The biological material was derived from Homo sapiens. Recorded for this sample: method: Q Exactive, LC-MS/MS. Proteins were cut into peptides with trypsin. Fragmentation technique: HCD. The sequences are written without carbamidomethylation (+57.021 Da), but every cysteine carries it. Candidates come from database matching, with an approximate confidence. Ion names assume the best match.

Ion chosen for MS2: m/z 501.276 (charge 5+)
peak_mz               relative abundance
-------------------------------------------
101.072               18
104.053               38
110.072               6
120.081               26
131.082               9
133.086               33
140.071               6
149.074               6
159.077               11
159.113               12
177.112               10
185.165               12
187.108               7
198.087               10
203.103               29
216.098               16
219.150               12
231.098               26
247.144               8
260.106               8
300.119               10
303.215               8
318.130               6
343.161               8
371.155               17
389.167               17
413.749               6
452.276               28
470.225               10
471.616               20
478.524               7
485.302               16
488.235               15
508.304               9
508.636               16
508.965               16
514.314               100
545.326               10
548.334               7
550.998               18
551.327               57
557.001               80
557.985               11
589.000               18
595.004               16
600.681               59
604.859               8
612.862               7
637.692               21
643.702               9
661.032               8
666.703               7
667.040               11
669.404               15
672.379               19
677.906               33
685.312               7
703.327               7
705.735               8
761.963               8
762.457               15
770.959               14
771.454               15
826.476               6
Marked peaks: 303.215 = y2 +RK, 452.276 = y11+++, 485.302 = y12+++ +V, 514.314 = y13+++ +S, 557.001 = y14+++ +Q, 600.681 = y15+++ +M, 672.379 = y17+++ +SQ, 231.098 = b2 +TE, 318.130 = b3 +S, 389.167 = b4 +A, 488.235 = b5 +V, 703.327 = b7 +SQ, 612.862 = y10-NH3++, 761.963 = y13-H2O++, 762.457 = y13-NH3++, 300.119 = b3-H2O, 371.155 = b4-H2O, 470.225 = b5-H2O, 685.312 = b7-H2O, 203.103 = a2, 131.082 = int(SA-CO), 159.077 = int(SA), 159.113 = int(VS-CO), 187.108 = int(VS), 198.087 = int(SQ-H2O), 216.098 = int(SQ), 260.106 = int(QM), 101.072 = imm. Q, 104.053 = imm. M
Top hit: TESAVSQMQSVIELGRVIRDRK
Reliability: 90%
Next best: nothing close
Calculated monoisotopic mass: 2501.3384 Da | Explained intensity: 55% | Organism: Homo sapiens | Observed mass: 2501.344 Da | Order not shown by the fragments: T1-E2, S6-Q7, I12-D20, R21-K22